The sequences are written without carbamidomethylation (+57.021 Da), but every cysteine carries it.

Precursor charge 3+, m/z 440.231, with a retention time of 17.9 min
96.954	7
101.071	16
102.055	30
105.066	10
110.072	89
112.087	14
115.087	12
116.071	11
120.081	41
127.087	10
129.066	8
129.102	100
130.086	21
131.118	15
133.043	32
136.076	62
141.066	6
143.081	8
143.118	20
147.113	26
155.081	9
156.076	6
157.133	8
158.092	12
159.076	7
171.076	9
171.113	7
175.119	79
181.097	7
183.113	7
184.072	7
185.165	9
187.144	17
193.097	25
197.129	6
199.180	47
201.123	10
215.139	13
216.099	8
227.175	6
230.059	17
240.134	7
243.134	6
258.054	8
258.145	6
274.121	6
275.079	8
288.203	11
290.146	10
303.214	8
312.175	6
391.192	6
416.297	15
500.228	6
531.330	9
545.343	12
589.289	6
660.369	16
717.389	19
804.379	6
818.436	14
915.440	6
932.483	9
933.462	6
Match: LLCNTGDEIRK
Probability: 0.99
Elemental formula: C54H95N17O19S
Matched intensity: 35%
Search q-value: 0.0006
Observed mass: 1317.671 Da
Order not fixed by the main ion series: none
Peak labels: 102.06 imm(E), 112.09 imm(R-NH3), 129.10 y1-H2O, 130.09 y1-NH3, 133.04 imm(C(cam)), 147.11 y1, 199.18 a2, 227.18 b2, 303.21 y2, 416.30 y3, 545.34 y4, 660.37 y5, 717.39 y6, 818.44 y7, 932.48 y8

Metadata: Digestion protease: trypsin. Note that fragmentation was by HCD.